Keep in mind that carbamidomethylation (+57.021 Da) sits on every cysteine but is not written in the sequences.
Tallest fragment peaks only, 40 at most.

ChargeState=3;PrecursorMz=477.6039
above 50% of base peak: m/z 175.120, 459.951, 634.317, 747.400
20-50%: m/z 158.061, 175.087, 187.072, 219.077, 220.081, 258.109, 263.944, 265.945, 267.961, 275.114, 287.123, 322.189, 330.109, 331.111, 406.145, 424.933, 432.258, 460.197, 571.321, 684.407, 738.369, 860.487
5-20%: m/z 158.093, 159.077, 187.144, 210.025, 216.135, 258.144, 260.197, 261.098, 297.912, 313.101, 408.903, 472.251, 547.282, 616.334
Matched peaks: y5 at 634.317, y1 at 175.120, y6 at 747.400, b7 at 571.321, y7 at 860.487, y3 at 432.258, b8 at 684.407, y1-NH3 at 158.093, b6 at 472.251, y4 at 547.282, y12^2 at 616.334
Shortlist:
- KAAGSGVLLSDKER, firm, 99%
PTMs: none; Monoisotopic mass: 1429.7889 Da; Error: +0.7 ppm; Matched intensity: 38%; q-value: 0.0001; Source protein: NAD(P)-binding domain-containing protein (CHLRE_06g269050v5, A0A2K3DN68); Location: 440-453; Protein's organism: Chlamydomonas reinhardtii; Order taken from the database: K1-A2, A3-G6, K12-E13

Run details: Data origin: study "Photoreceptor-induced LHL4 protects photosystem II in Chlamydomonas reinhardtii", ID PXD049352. Sample species: Chlamydomonas reinhardtii. enzyme=trypsin. The experiment used Orbitrap Exploris 480 as its mass spectrometer.